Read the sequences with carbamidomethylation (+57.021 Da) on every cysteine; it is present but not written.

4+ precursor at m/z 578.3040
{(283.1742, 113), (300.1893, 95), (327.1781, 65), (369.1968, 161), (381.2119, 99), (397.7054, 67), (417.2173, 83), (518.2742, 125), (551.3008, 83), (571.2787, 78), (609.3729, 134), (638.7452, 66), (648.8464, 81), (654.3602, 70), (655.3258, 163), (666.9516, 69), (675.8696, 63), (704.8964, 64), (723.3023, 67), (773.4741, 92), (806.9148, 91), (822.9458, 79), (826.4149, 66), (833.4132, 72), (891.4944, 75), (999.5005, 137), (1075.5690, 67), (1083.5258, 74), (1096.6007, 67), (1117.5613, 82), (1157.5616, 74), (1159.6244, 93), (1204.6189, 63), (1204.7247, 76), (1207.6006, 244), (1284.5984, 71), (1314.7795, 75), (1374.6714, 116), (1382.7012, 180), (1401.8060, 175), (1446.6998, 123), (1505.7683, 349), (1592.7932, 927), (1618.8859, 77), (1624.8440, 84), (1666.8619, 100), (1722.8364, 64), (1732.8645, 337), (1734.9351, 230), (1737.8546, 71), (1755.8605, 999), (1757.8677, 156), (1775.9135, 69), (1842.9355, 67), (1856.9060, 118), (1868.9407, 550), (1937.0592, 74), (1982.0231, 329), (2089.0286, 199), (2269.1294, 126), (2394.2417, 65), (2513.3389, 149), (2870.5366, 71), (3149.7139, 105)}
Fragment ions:
m/z 381.21: y3 +AYK
m/z 518.27: y4 +H
m/z 655.33: y5 +H
m/z 1505.77: y12
m/z 1592.79: y13 +S
m/z 1755.86: y14 +Y
m/z 1868.94: y15 +L
m/z 1982.02: y16 +L
m/z 1117.56: y9-H2O
m/z 1374.67: y11-H2O
m/z 1737.85: y14-H2O
m/z 1075.57: y18-H2O 2+
m/z 300.19: internal SVL
Rank 1: AASVLLYSLWAHTELHHAYK
Chance of being right: 90%
Theoretical neutral mass: 2309.1957 Da
Precursor mass error: -3.8 ppm
Observed mass: 2309.187 Da
Residues whose order the peaks leave open: A1-V4, L9-L15, A18-K20

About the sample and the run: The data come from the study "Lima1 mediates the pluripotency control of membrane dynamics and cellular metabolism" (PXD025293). Sample: Mus musculus. Sample details: treatment: proximity-dependent biotinylation of Lima1 interactors; extract: anti-biotin antibody enrichment of biotinylated peptides. The digest was prepared with trypsin. The mass spectrometer was timsTOF Pro. The software merged each recognised isotope cluster into one peak at charge 1.